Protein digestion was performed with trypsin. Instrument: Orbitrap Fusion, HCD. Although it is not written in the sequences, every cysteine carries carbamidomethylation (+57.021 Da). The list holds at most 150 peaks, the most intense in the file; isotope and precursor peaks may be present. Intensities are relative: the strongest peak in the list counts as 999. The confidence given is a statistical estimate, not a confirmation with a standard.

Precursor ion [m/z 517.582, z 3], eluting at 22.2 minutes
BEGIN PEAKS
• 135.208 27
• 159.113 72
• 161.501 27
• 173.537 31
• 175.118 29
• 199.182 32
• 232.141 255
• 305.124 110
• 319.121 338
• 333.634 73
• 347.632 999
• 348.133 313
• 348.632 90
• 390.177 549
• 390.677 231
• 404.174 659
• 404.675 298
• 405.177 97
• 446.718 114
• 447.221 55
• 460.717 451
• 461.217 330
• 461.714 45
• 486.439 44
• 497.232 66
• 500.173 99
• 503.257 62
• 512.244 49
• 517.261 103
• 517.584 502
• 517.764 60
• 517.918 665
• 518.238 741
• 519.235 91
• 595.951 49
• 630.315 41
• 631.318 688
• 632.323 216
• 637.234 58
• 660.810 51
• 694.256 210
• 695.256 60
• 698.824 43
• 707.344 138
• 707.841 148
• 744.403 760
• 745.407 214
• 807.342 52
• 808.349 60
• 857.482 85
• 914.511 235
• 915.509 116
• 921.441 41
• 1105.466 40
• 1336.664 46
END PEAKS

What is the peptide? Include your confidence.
{"HCMAHGILLGNDGR": "confident"}

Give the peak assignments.
mz,ion
175.12,y1
232.14,y2
319.12,b5²⁺
347.63,b6²⁺
348.13,b6²⁺ 13C
348.63,b6²⁺ 13C2
404.17,b7²⁺
404.68,b7²⁺ 13C
405.18,b7²⁺ 13C2
460.72,b8²⁺
461.22,b8²⁺ 13C
461.71,b8²⁺ 13C2
500.17,b4
517.58,precursor³⁺
517.92,precursor³⁺ 13C
631.32,y6
632.32,y6 13C
637.23,b5
694.26,b6
695.26,b6 13C
698.82,y13-NH3²⁺
707.34,y13²⁺
707.84,y13²⁺ 13C
744.40,y7
745.41,y7 13C
807.34,b7
857.48,y8
914.51,y9
915.51,y9 13C

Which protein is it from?
Isoleucine--tRNA ligase (ileS, A0A0D8FWJ5), residues 609 to 622.

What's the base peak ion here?
The signal at m/z 347.632 is annotated b6²⁺: the first 6 residues (HCMAHG), charge 2+.

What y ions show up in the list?
y1, y2, y6, y7, y8, y9 and y13.